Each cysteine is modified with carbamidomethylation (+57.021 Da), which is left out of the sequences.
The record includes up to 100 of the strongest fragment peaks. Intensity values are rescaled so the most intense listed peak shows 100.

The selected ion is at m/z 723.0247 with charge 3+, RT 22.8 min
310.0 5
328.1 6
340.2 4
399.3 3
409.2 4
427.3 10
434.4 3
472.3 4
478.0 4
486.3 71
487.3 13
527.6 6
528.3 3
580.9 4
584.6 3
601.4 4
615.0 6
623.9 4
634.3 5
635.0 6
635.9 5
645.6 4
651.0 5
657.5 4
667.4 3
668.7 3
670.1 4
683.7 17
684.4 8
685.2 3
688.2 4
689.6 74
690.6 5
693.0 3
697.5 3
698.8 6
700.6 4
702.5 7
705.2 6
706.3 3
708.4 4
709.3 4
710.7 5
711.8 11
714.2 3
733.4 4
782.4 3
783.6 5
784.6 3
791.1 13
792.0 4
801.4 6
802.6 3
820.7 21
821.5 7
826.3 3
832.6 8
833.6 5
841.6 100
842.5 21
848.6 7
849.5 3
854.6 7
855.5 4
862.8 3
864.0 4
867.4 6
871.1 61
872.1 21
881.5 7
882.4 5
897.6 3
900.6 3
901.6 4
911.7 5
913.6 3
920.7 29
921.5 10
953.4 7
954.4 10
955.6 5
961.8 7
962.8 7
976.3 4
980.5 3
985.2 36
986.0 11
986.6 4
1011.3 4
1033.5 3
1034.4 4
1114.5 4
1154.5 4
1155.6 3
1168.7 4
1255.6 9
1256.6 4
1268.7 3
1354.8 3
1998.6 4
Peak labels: no ion series assigned
Candidates: unidentified

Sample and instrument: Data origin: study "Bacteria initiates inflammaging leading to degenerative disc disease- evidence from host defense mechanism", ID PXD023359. Sample organism: Homo sapiens. The sample: clinical group: herniated disc. The proteins underwent trypsin digestion. Measured on LTQ Orbitrap Velos (CID). Expect fragment mass errors of up to 0.5 m/z.